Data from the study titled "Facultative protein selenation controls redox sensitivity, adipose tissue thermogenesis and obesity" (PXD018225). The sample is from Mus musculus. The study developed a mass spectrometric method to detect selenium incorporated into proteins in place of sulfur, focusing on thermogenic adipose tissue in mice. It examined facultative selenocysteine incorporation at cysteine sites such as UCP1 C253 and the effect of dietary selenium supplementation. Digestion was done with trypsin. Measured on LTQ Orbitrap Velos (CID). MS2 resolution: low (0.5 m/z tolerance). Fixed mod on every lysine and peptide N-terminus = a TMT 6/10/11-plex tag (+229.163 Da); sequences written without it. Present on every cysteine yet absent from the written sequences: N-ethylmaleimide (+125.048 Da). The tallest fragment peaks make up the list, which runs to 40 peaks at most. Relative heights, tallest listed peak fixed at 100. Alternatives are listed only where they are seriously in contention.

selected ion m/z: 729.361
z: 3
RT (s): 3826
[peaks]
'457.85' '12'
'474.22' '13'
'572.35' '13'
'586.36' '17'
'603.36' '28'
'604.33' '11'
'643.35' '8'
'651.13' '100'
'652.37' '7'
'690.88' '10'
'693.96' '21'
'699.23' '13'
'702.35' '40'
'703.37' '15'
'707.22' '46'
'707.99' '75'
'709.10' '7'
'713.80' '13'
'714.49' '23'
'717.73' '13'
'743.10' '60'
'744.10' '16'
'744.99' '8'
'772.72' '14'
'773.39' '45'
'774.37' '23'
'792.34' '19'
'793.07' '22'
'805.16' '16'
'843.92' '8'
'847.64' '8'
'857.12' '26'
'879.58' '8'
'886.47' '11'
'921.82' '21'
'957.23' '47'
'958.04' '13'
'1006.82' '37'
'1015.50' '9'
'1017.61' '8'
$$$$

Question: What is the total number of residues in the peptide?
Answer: Length: 16 residues.

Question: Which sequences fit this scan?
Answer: HSMNPFCEIAVEEAVR
Certainty: 0.99

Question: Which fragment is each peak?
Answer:
- 474.22: y4
- 586.36: b7++ or y5-NH3
- 603.36: y5
- 604.33: y5 isotope
- 651.13: b8++
- 699.23: b4
- 702.35: y6
- 703.37: y6 isotope
- 707.22: b9++
- 743.10: b10++
- 773.39: y7
- 774.37: y7 isotope
- 792.34: b11++ or y13-H2O++
- 857.12: b12++
- 886.47: y8
- 957.23: b14++
- 1006.82: b15++
- 1015.50: y9

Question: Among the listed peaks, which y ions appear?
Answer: y4, y5, y6, y7, y8 and y9.

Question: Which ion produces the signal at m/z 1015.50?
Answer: m/z 1015.50 is labelled y9, which refers to the last 9 residues (EIAVEEAVR), charge 1+.

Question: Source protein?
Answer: Electron transfer flavoprotein subunit beta (Etfb, Q9DCW4), residues 36 to 51; it is shared, with other genes numbering 1.

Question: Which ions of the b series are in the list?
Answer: b4, b8, b9, b10, b12, b14 and b15.